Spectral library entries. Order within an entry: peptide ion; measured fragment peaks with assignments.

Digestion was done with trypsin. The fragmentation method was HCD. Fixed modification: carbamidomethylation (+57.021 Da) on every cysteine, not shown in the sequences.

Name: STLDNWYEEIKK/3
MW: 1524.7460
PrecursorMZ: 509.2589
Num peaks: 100
155.118 15
156.077 4
157.134 9
159.092 43 imm W
159.112 4
161.092 29 a2
169.134 5
171.077 8 b2-H2O
173.129 57
175.120 13
177.103 6
183.113 19
183.150 4
185.128 4
185.165 7
187.144 19
189.088 24 b2
197.130 8
200.140 100
201.124 23
211.108 5
215.140 6
216.098 7
221.130 4
226.155 4
228.135 40
229.119 9
230.078 10
240.135 4
242.187 7
244.166 26
246.180 3
259.094 5
260.198 5
273.133 5
275.208 17 y2
282.147 6
284.162 5 b3-H2O
293.114 5
294.182 7
299.172 16
301.131 4
310.177 22
331.126 4
336.163 3
343.161 12 internal-LDN
354.213 4
355.203 5
363.167 4
377.183 5
388.294 7 y3
401.221 4
416.156 4 internal-DNW
422.155 11 internal-YEE
457.762 4
474.193 5
488.280 5
491.223 17
506.259 4
517.337 8 y4
519.296 6
529.262 3
546.779 4 y8-NH3++
555.284 5 y8++
563.284 9
587.247 4
604.292 4 y9-NH3++
604.799 4 y9-NH3++ iso1
605.266 8
606.329 20
607.340 4
612.800 4 y9++
613.299 5 y9++ iso1
617.326 5
628.378 5 y5-H2O
638.289 12
646.378 24 y5
664.319 4
669.340 5 y10++
676.363 6
690.388 5
695.313 39
700.332 5
718.346 19
719.413 23
720.405 8
790.447 44
791.418 31 y6-H2O
808.399 10
809.439 35 y6
811.436 7
908.472 4
913.513 6
914.493 9
995.518 13 y7
997.512 5
1109.578 5 y8
1110.561 4
1112.537 4
1224.593 8 y9
Probability: 99%

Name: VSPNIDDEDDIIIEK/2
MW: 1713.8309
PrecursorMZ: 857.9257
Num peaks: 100
157.098 4 internal-SP-CO
159.113 10 a2
167.082 9 internal-SP-H2O
184.109 13 internal-PN-CO
185.093 6 internal-SP
187.108 7 b2
199.181 2 internal-II-CO
200.140 11 internal-NI-CO
209.608 2
212.103 100 internal-PN
215.140 3 internal-IE-CO
227.176 2 internal-II
228.135 6 internal-NI
240.135 5
243.134 3 internal-IE
258.145 16 y2-H2O
260.198 2
276.156 26 y2
280.166 5
297.192 8
299.136 5 internal-SPN
325.188 22 internal-PNI
343.163 2 internal-NID
344.145 3 internal-IDD
360.106 2 internal-DDE
384.225 4
389.240 36 y3
398.202 5 b4
412.220 6 internal-SPNI
423.189 5
428.176 3
440.215 17 internal-PNID
457.232 2 internal-DDII
473.184 2
475.131 4 internal-DDED
492.209 2
502.325 22 y4
511.291 3 b5
538.218 4
541.270 2
555.237 9
568.258 2
586.267 2
588.217 6
590.157 7
615.409 10 y5
675.248 4
685.242 4
686.231 2
699.349 2
701.305 4
703.242 17
730.439 9 y6
755.871 2 y13-H2O++
756.362 10 y13-NH3++
764.875 46 y13++
799.300 8
799.876 5 y14-NH3++
808.387 5 y14++
814.389 2
816.332 12
841.385 2
845.464 9 y7
879.302 2
896.328 3
897.310 3
901.410 2
902.388 2
911.390 2
913.338 2
914.343 15
927.364 3
929.400 7
930.392 3
956.496 3 y8-H2O
974.503 16 y8
999.431 3
1010.403 6
1027.419 13
1040.438 2
1089.529 24 y9
1114.476 2
1122.494 2
1123.485 4
1140.506 11
1186.546 3 y10-H2O
1187.537 3 y10-NH3
1204.560 57 y10
1214.542 3
1253.611 4
1299.654 2
1317.641 31 y11
1328.657 2
1414.690 3
1431.690 19 y12
1432.676 15
1433.696 4
1442.651 5
1528.736 5 y13
1529.731 5 y13 iso1
Probability: 99%

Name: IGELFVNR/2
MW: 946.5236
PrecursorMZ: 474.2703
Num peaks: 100
102.055 18 imm E
110.071 32
120.081 32 imm F
127.087 3
129.102 28
129.114 2 imm R
130.086 11
133.061 3
136.076 19
138.067 2
141.103 7
143.118 9 a2
147.113 25
156.077 2
156.103 6
157.096 3
158.093 3 y1-NH3
159.077 3
159.092 4
165.077 2
169.097 2
169.134 6
171.077 2
171.113 29 b2
173.093 2
175.119 17 y1
181.060 3
183.114 5
183.151 3
185.094 2
185.165 2
187.071 7
187.144 3
197.129 5
200.141 4
201.100 4
201.124 100
203.128 3
207.113 10
212.103 3
215.140 8
219.149 3
221.127 2
223.156 2
225.098 6
229.119 10
230.117 2
233.165 5
235.114 2
235.146 2
236.066 3
243.134 3
246.181 3
251.150 4
252.112 2
253.093 15
260.197 10
261.160 4
272.134 5 y2-NH3
272.166 3
283.144 3
289.163 8 y2
291.165 3
294.185 3
300.156 29 b3
302.110 2
327.131 5
345.142 3
365.194 3
371.206 3 y3-NH3
373.285 3
375.207 7
388.231 17 y3
430.233 3
440.219 3
447.220 3
458.224 6
518.286 2
535.299 42 y4
535.395 3
544.319 3
602.389 4
603.392 6
621.369 2
638.309 2
648.383 35 y5
662.263 2
700.394 3
717.414 9
718.419 35
735.379 4
752.363 4
760.417 2
777.424 18 y6
816.439 3 y7-H2O
817.430 4
834.449 93 y7
836.440 3
851.437 3
919.437 2
Probability: 99%